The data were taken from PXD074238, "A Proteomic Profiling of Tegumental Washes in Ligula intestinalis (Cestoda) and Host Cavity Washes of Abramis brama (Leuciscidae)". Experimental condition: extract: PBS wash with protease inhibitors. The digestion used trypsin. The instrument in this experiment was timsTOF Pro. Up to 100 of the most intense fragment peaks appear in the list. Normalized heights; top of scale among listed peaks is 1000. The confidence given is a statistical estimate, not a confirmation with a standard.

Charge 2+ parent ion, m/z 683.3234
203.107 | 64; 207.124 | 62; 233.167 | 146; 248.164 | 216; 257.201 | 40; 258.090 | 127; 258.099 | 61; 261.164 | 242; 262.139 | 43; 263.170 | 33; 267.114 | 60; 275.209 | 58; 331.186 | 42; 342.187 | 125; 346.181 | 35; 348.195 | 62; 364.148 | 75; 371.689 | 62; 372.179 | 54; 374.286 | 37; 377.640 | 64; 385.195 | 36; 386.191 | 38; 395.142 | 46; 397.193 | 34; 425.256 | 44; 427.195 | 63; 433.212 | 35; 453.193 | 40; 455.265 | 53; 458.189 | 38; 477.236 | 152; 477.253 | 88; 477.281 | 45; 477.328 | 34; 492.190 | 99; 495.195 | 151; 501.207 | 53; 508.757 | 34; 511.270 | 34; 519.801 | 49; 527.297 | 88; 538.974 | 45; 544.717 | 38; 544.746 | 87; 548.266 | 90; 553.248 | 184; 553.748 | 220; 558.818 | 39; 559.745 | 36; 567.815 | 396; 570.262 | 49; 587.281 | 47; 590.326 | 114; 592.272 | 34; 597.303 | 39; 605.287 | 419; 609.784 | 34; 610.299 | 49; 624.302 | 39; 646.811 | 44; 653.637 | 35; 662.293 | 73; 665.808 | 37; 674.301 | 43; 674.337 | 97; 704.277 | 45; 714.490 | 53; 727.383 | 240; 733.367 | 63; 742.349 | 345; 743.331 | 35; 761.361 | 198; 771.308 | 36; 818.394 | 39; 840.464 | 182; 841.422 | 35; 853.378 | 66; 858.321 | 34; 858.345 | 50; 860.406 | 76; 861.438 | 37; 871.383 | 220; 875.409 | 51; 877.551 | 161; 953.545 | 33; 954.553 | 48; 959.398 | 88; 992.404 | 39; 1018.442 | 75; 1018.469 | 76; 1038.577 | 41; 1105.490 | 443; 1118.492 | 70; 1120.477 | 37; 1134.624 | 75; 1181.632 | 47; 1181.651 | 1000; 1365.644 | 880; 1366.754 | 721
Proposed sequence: FISFEHGGQDTK - 99%
Chemical formula: C61H88N16O20
Precursor error: -2.8 ppm
Bond coverage: 9 of 11
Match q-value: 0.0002
Precursor neutral mass: 1364.632 Da
Order not shown by the fragments: Q9-D10, T11-K12
Peak identities: a2+ = 233.167; y2+ = 248.164; b2+ = 261.164; b3+ = 348.195; SFE internal = 364.148; b6-H2O++ = 372.179; y8-H2O++ = 427.195; ISFE internal = 477.236; b4-H2O+ = 477.253; SFEH internal = 501.207; y10-NH3++ = 544.746; y5+ = 548.266; y10++ = 553.248; y10++ iso1 = 553.748; b10++ = 559.745; y6-H2O+ = 587.281; y6+ = 605.287; y11++ = 609.784; b5+ = 624.302; a6+ = 733.367; y7+ = 742.349; b6+ = 761.361; b7+ = 818.394; y8-H2O+ = 853.378; y8+ = 871.383; b8+ = 875.409; y9+ = 1018.469; y10+ = 1105.490; b10+ = 1118.492; prec+ = 1365.644
Looks chimeric with: GKPMIIHLGGTSR [z=2] - b5+ = 527.297; y6+ = 590.326; y7+ = 727.383; y8+ = 840.464; y11+ = 1181.651